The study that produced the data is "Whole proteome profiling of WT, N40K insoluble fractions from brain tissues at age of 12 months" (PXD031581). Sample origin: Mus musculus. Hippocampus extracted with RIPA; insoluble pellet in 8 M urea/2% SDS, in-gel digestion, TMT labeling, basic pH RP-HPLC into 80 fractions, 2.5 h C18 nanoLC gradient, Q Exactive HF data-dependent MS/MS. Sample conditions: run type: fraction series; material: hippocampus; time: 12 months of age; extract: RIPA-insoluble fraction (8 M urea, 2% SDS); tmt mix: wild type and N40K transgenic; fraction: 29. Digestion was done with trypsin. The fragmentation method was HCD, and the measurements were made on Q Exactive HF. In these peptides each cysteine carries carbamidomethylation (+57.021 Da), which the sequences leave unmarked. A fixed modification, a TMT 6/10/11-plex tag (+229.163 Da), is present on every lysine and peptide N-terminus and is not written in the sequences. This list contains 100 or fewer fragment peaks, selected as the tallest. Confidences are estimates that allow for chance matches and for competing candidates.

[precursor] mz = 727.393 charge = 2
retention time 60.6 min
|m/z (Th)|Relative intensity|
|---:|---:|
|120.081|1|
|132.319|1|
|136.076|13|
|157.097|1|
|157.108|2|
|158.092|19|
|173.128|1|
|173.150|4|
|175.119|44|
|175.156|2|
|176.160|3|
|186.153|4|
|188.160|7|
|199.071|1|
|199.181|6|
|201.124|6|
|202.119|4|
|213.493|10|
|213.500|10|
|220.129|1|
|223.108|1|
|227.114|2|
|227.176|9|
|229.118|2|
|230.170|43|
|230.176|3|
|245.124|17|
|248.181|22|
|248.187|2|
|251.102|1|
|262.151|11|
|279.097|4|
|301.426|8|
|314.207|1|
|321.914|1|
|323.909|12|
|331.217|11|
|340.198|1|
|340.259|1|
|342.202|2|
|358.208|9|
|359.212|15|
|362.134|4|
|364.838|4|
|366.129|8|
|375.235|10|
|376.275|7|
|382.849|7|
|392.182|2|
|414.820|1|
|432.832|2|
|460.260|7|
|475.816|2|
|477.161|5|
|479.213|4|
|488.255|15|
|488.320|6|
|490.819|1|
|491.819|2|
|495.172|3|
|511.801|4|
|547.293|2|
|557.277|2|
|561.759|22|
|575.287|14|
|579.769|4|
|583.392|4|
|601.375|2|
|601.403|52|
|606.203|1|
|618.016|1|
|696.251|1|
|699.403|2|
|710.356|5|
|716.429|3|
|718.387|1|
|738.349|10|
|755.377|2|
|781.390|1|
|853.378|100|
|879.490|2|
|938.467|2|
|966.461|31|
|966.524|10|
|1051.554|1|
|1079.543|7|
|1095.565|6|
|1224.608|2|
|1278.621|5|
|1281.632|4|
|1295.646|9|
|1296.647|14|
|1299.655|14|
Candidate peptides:
  EESYDLILSR (almost certain, 99%)
Elemental formula: C61[13C]4H105N14[15N]O22
Calculated monoisotopic mass: 1452.7663 Da
Backbone bonds with an ion: 9 of 9
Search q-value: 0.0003
Source protein: Glutathione S-transferase A4 (Gsta4, P24472)
Organism: Mus musculus
Precursor neutral mass: 1452.771 Da
Residues the ladder does not order: none
Annotation:
175.119: y1
262.151: y2
375.235: y3
488.320: y4
601.403: y5
716.429: y6
879.490: y7
966.524: y8
1095.565: y9
359.212: b1
488.255: b2
575.287: b3
738.349: b4
853.378: b5
966.461: b6
1079.543: b7
157.108: y1-18
158.092: y1-17
245.124: y2-17
358.208: y3-17
583.392: y5-18
699.403: y6-17
557.277: b3-18
331.217: a1
460.260: a2
547.293: a3
710.356: a4
938.467: a6
1051.554: a7
718.387: p-18^2+
173.128: internal LS-28
199.181: internal LI-28
201.124: internal LS
223.108: internal SY-28
227.176: internal LI
229.118: internal DL
251.102: internal SY
279.097: internal YD
314.207: internal ILS
340.259: internal LIL
342.202: internal DLI
366.129: internal SYD
392.182: internal YDL
479.213: internal SYDL
495.172: internal ESYD
136.076: immonium Y
230.170: tag ion